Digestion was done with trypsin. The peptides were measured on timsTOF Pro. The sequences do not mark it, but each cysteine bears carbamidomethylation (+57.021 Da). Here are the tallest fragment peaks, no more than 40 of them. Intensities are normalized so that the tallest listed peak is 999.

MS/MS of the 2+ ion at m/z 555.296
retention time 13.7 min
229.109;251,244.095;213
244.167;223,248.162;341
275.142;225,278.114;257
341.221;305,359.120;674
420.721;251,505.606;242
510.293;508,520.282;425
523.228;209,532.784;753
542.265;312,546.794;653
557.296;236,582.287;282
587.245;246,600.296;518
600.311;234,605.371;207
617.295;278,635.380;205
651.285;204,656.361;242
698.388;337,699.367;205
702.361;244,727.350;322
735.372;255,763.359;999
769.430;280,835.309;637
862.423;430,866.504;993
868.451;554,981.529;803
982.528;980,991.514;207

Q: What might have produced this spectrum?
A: GADDKLYVTK
Chance of being right: 0.99

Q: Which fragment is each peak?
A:
mz,ion
244.10,b3
248.16,y2
359.12,b4
510.29,y4
582.29,b6-H2O
600.30,b6
605.37,y5-H2O
735.37,a7
763.36,b7
862.42,b8
866.50,y7
981.53,y8
982.53,y8 isotope